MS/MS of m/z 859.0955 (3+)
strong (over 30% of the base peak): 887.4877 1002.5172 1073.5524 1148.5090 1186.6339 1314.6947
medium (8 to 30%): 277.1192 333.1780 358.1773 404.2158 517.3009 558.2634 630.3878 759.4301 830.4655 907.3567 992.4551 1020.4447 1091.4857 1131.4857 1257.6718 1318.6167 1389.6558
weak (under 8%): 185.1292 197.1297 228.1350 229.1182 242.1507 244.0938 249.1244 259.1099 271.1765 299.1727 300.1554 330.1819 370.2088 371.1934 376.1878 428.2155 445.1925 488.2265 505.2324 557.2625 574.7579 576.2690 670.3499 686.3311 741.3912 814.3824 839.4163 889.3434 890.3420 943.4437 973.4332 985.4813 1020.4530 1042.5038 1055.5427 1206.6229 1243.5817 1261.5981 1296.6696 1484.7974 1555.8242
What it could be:
1. EFVEAC[+57.0215]NGIAGIGALADGAEILAGEK 99%
Modifications: carbamidomethylation on C6
Elemental formula: C111H179N29O39S
Precursor mass error: +0.4 ppm
Intensity explained: 88%
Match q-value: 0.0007
Measured neutral mass: 2574.265 Da
Peak identities: 333.1780 -> y(3), 404.2158 -> y(4), 517.3009 -> y(5), 630.3878 -> y(6), 759.4301 -> y(7), 830.4655 -> y(8), 887.4877 -> y(9), 1002.5172 -> y(10), 1073.5524 -> y(11), 1186.6339 -> y(12), 1257.6718 -> y(13), 1314.6947 -> y(14), 1484.7974 -> y(16), 1555.8242 -> y(17), 277.1192 -> b(2), 376.1878 -> b(3), 505.2324 -> b(4), 576.2690 -> b(5), 907.3567 -> b(8), 1020.4447 -> b(9), 1091.4857 -> b(10), 1148.5090 -> b(11), 1261.5981 -> b(12), 1318.6167 -> b(13), 1389.6558 -> b(14), 985.4813 -> y(10)-NH3, 1055.5427 -> y(11)-H2O, 259.1099 -> b(2)-H2O, 358.1773 -> b(3)-H2O, 558.2634 -> b(5)-H2O, 890.3420 -> b(8)-NH3, 1131.4857 -> b(11)-NH3, 1243.5817 -> b(12)-H2O, 249.1244 -> a(2), 992.4551 -> a(9), 185.1292 -> internal IA, 228.1350 -> internal GIG, 229.1182 -> internal VE, 242.1507 -> internal GIA, 244.0938 -> internal ADG, 299.1727 -> internal GIAG, 300.1554 -> internal VEA, 371.1934 -> internal ALAD

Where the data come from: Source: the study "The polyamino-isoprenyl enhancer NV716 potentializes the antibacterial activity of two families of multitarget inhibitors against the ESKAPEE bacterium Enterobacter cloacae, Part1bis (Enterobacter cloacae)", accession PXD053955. Material from Enterobacter cloacae was analysed. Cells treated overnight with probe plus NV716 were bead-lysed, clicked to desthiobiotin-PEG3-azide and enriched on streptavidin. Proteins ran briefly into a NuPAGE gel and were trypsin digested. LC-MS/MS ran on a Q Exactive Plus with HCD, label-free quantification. The sample: strain: ATCC 23355; material: cell lysate; extract: streptavidin enrichment of click-labelled proteins. Peptides were generated by digestion with trypsin. Note that the instrument was Q Exactive Plus. Fragments with a clear isotope pattern were recalculated as singly charged ions.